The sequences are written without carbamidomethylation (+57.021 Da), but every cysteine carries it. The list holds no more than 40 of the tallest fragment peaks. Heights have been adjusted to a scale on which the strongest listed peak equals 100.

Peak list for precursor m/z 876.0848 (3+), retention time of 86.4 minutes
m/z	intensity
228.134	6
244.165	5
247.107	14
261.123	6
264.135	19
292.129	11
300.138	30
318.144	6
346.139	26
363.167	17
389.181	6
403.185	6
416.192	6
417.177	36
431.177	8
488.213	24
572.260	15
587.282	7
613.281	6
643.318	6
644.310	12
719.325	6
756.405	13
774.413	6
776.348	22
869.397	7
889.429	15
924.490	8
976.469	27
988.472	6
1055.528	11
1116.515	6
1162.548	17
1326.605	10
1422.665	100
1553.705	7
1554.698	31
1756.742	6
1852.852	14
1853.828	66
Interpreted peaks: 572.260: y4, 719.325: y5 +F, 776.348: y6 +G, 889.429: y7 +L, 976.469: y8 +S, 1162.548: y9 +W, 1422.665: y11 +PY, 1553.705: y12 +M, 1852.852: y15 +PAM, 292.129: b2 +QY, 363.167: b3 +A, 774.413: b8, 869.397: y14-H2O++, 346.139: b3-NH3, 416.192: b4-H2O, 417.177: b4-NH3, 488.213: b5-NH3, 587.282: b6-NH3, 643.318: b7-H2O, 644.310: b7-NH3, 756.405: b8-H2O, 924.490: b10-H2O, 1055.528: b11-H2O, 264.135: a2, 228.134: AVG internal, 261.123: PY internal, 300.138: PAM internal, 431.177: PAMM internal
Matches: {"QYAAAVGLPAMMPYWSLGFHQCK": "firm, 99%"}
Modifications: only the fixed ones; Molecular formula: C121H176N30O30S3; Mass error: -0.2 ppm; Bond coverage: 11 of 22; Protein match: alpha-glucosidase (SMACR_08660, A0A8S8ZKC9); Location: 260-282; Precursor neutral mass: 2625.233 Da

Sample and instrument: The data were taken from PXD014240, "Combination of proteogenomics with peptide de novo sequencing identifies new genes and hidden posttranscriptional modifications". Derived from Sordaria macrospora. Experimental condition: strain: R19027 (wild type); genotype: wild type; genome: PRJNA391581; material: mycelium; time: 7 days; medium: BMM liquid medium; method: trypsin digestion, pH 8. The sample was digested using trypsin.